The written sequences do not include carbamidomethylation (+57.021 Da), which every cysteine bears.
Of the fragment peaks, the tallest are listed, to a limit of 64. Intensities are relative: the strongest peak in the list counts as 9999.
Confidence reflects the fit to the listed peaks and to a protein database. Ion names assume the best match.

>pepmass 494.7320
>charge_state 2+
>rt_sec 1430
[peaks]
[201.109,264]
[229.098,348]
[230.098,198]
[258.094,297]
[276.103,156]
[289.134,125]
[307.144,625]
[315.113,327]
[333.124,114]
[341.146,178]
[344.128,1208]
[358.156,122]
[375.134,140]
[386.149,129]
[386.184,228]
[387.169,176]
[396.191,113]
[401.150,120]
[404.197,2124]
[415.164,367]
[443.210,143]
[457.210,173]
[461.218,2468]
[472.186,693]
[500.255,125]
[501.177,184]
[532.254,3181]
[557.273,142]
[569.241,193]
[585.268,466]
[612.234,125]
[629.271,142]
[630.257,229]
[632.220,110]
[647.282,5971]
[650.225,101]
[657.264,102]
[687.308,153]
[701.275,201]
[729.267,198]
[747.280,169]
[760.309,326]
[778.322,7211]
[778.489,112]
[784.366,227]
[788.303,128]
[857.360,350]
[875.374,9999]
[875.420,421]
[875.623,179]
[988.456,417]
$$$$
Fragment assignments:
875.374 → y8+
778.322 → y7+
647.282 → y6+
532.254 → y5+
461.218 → y4+
404.197 → y3+
344.128 → int(PMD)
472.186 → int(PMDAG)
307.144 → y2+
585.268 → b6+
988.456 → prec+
415.164 → int(PMDA)
857.360 → y8-H2O+
229.098 → int(PM)
315.113 → int(GPC)
760.309 → y7-H2O+
630.257 → y6-NH3+
386.184 → y3-H2O+
569.241 → int(PMDAGP)
341.146 → int(DAGP)
387.169 → y3-NH3+
457.210 → b4+
443.210 → y4-H2O+
629.271 → y6-H2O+
557.273 → a6+
375.134 → int(MDAG)
386.149 → int(AGPC)
289.134 → y2-H2O+
Possible sequences:
* LPMDAGPCK	99%
Modified residues: only the fixed ones
Chemical formula: C41H69N11O13S2
Theoretical neutral mass: 987.4518 Da
Intensity explained: 91%
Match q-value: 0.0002

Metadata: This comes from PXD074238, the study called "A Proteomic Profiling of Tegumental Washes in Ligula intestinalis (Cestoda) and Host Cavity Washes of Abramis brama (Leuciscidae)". Recorded for this sample: extract: PBS wash with protease inhibitors. Digestion protease: trypsin. The data come from timsTOF Pro.